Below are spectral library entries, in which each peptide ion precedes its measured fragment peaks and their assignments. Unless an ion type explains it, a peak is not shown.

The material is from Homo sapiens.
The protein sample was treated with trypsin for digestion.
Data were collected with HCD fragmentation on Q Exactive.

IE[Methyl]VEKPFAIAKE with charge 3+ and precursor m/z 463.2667
200.140 299 internal AK
201.124 235 internal VE-CO
217.134 131 internal PF-CO
229.121 114 internal VE
229.155 999 a2
245.129 223 internal PF
257.150 378 b2
258.146 113 y2-H2O
276.155 314 y2
316.166 230 internal PFA
347.193 259 y3
429.250 188 internal PFAI
452.270 212 y8 2+
456.254 338 b8-NH3 2+
460.281 118 y4
500.286 226 internal PFAIA
531.315 128 y5
566.326 196 y10 2+
566.826 210 y10 2+ 13C
628.383 224 internal PFAIAK
628.848 131 y11-H2O 2+
637.852 170 y11 2+
775.436 814 y7
903.530 213 y8
1032.576 120 y9
How sure: high

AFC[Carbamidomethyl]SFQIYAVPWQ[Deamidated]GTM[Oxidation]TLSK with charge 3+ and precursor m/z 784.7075
191.118 133 a2
219.113 87 b2
234.145 88 y2
235.108 89 internal SF
256.145 181 internal PW-CO
284.140 284 internal PW
379.143 85 b3
413.181 102 internal PWQ[Deamidated]
551.288 110 y10-CH4SO 2+
583.284 741 y10 2+
689.387 135 y7-CH4SO
741.297 153 b6
753.382 421 y7
818.433 104 y8-CH4SO
836.389 70 b7-H2O
854.389 435 b7
864.418 143 y8-H2O
882.430 297 y8
1017.448 86 b8
1067.510 70 y18 2+
1068.512 183 y9
1070.497 74 b9-H2O
1088.486 217 b9
1101.563 383 y10-CH4SO
1147.557 90 y10-H2O
1165.562 999 y10
1187.566 68 b10
How sure: high